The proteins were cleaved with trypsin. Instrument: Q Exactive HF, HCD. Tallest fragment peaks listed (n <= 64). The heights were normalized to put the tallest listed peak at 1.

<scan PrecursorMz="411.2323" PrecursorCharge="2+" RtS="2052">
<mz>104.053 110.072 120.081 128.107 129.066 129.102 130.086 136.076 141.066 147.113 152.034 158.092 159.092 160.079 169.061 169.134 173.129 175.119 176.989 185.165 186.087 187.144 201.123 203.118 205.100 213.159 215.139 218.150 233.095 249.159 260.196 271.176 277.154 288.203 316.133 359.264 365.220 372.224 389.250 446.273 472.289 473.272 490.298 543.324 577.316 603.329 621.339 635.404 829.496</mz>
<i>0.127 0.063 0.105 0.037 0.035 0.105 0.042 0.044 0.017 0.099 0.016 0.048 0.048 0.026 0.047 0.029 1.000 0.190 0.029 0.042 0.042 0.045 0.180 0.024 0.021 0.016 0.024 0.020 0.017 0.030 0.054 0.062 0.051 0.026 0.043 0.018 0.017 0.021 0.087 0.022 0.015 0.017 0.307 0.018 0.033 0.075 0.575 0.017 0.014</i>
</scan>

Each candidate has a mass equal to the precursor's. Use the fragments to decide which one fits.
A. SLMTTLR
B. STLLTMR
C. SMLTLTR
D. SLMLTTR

Answer: A
Ion matches (b and y): 6 for A, 1 for B, 3 for C and 4 for D.

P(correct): 99%
Marked peaks:
  104.053 imm(M)
  158.092 y1-NH3
  173.129 a2
  175.119 y1
  187.144 TL-CO internal
  201.123 b2
  205.100 MT-CO internal
  215.139 TL internal
  233.095 MT internal
  271.176 y2-NH3
  288.203 y2
  372.224 y3-NH3
  389.250 y3
  472.289 y4-H2O
  473.272 y4-NH3
  490.298 y4
  603.329 y5-H2O
  621.339 y5